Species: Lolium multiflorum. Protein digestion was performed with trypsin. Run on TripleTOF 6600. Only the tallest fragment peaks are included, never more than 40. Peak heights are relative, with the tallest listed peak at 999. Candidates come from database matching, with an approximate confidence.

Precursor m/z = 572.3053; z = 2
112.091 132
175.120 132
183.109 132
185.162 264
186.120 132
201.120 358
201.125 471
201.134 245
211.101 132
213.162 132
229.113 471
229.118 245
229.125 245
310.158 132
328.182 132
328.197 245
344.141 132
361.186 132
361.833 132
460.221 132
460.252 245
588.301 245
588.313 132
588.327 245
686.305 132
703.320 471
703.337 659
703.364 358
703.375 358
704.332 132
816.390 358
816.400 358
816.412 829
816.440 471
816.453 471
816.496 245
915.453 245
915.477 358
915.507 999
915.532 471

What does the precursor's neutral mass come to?
Subtract 1.00728 from the m/z and multiply the result by 2: 1142.596 Da.

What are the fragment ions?
816.412 = y7, 703.337 = y6, 201.125 = a2, 915.477 = y8, 229.118 = b2, 460.252 = y4, 175.120 = y1, 211.101 = b2-H2O, 328.182 = b3, 361.186 = y3, 588.313 = y5, 686.305 = y6-NH3, 704.332 = y6 iso1

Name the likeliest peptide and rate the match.
EVVIDQVGER
Posterior probability: 99%

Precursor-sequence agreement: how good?
Against the calculated m/z of 572.3039, the error is +2.5 ppm.

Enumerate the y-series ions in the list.
y1, y3, y4, y5, y6, y7 and y8.

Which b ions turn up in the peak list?
b2 and b3.